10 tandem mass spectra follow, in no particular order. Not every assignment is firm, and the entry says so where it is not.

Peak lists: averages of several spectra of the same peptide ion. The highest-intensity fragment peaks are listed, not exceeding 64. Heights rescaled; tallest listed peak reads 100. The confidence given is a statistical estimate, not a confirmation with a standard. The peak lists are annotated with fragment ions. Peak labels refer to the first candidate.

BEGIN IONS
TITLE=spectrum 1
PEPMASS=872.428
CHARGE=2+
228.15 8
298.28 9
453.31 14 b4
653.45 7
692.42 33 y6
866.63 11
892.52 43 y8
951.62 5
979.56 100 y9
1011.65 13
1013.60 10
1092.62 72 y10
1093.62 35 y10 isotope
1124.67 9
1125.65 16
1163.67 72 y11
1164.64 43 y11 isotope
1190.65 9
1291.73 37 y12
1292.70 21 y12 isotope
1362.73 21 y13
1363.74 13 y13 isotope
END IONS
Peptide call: YFAAQALSSLVC[+57.0215]NGSR
Certainty: 0.90
Lower-ranked matches: -
Mods: carbamidomethylation on C12 | Elemental formula: C75H118N22O24S

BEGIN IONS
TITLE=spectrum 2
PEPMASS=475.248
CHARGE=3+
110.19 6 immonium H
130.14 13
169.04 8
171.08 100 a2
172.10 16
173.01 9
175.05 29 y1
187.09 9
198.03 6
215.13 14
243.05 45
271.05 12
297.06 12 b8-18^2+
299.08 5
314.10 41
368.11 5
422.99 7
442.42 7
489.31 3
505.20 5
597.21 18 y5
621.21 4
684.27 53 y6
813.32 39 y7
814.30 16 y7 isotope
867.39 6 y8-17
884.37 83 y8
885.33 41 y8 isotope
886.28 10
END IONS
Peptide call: VVAGGGVAESADVHR
Certainty: 0.90
Lower-ranked matches: -
Mods: none | Elemental formula: C59H98N20O21

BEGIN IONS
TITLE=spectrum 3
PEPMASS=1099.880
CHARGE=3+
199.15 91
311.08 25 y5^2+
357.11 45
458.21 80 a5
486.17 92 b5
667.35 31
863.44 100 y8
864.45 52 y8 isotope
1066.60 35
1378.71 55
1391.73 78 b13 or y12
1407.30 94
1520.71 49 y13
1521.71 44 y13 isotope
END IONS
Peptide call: VSEAVILSTLSYQEAWEMSYFGANVLHPR
Certainty: 0.60
Lower-ranked matches: -

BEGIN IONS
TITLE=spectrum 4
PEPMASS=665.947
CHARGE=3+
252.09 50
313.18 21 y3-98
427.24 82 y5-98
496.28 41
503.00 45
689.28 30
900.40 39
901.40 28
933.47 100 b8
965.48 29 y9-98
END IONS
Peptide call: VQNHQPNDVM[+15.9949]EYGGS[+79.9663]PK
Certainty: 0.60
Lower-ranked matches: -

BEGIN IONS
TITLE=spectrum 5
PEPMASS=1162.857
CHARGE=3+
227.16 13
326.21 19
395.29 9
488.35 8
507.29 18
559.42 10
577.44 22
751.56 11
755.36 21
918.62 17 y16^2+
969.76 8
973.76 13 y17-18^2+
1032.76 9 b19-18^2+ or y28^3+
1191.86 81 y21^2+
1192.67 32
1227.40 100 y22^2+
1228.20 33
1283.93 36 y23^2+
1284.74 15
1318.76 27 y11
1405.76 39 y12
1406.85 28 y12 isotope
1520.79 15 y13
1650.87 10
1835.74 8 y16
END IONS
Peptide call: YVQDVDSNLASSEDQADEDSPLDKDEFVVEK
Certainty: 0.90
Lower-ranked matches: -
Mods: none | Elemental formula: C147H224N36O62

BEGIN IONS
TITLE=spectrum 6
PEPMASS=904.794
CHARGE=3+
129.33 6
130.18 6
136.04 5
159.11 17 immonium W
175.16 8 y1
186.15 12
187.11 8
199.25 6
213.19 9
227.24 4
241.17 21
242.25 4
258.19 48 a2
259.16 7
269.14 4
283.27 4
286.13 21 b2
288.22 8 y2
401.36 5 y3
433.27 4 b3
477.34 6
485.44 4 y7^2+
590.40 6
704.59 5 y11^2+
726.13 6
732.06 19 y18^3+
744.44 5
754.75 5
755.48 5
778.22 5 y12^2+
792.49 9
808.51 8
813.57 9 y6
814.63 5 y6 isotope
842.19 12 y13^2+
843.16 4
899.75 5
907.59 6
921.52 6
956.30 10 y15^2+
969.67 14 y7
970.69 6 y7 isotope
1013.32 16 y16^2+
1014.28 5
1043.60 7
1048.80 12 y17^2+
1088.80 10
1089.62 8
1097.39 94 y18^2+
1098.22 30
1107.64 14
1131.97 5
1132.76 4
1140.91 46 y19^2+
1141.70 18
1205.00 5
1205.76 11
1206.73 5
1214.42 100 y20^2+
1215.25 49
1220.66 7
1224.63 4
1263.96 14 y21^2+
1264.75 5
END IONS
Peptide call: WVFSPANVEQFHVSDRPWEILR
Certainty: 0.99
Lower-ranked matches: -
Mods: none | Elemental formula: C127H182N34O33

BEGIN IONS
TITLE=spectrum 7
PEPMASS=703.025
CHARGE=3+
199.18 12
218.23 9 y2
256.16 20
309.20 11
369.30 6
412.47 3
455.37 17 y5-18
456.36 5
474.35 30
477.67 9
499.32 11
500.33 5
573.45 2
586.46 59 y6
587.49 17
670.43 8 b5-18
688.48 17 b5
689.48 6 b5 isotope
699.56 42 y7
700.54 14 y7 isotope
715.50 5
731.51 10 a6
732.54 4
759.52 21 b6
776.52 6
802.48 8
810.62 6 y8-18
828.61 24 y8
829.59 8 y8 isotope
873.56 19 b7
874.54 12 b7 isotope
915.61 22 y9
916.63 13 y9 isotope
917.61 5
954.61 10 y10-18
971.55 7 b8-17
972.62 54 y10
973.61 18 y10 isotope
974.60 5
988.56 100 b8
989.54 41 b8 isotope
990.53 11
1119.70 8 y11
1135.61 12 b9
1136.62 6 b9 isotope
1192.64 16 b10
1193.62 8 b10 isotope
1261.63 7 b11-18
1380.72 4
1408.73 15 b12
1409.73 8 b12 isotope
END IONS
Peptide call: WRFPTANDFGSEIIPASAK
Certainty: 0.99
Lower-ranked matches: -
Mods: none | Elemental formula: C97H143N25O28

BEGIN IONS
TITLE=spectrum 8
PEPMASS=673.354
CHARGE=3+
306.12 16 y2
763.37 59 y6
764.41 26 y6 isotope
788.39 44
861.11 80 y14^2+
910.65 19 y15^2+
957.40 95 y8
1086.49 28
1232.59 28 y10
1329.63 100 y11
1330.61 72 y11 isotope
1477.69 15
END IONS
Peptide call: VVVFPFPFQGHFNPVMR
Certainty: 0.90
Lower-ranked matches: -
Mods: none | Elemental formula: C99H140N24O20S

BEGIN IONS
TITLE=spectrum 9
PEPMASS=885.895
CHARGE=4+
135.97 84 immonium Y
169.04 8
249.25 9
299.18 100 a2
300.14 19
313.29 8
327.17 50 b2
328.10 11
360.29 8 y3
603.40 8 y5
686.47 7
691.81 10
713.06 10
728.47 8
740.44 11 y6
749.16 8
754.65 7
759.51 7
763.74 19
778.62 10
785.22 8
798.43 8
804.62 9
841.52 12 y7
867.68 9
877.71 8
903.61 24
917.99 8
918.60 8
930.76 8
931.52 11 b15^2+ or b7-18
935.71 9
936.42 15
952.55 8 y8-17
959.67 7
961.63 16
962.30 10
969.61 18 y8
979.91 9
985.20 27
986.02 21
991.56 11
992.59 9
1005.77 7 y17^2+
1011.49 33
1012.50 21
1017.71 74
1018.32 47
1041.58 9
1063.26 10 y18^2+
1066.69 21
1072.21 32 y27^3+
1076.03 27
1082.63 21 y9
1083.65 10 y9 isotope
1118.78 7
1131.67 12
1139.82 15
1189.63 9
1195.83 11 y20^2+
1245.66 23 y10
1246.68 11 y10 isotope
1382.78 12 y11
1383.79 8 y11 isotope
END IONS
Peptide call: YYYPAMC[+57.0215]SN[+0.9840]HQDENSALLHYIQTHQDNVK
Certainty: 0.35
Lower-ranked matches: YYYPAMC[+57.0215]SNHQDEN[+0.9840]SALLHYIQTHQDNVK (0.35); YYYPAMC[+57.0215]SNHQ[+0.9840]DENSALLHYIQTHQDNVK (0.25)

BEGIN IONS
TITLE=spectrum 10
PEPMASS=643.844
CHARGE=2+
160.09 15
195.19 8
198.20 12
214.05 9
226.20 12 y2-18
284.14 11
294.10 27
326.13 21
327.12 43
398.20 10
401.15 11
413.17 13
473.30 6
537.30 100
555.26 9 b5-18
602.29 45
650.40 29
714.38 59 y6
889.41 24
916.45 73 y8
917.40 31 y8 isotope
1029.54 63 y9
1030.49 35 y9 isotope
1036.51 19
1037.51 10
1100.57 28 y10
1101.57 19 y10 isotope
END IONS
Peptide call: WALSDIPIM[+15.9949]PK
Certainty: 0.90
Lower-ranked matches: -
Mods: oxidation on M9 | Elemental formula: C60H95N13O16S

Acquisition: Sample: Zea mays. Fragmentation | HCD. Low-resolution MS/MS; allow 0.5 m/z on fragment masses.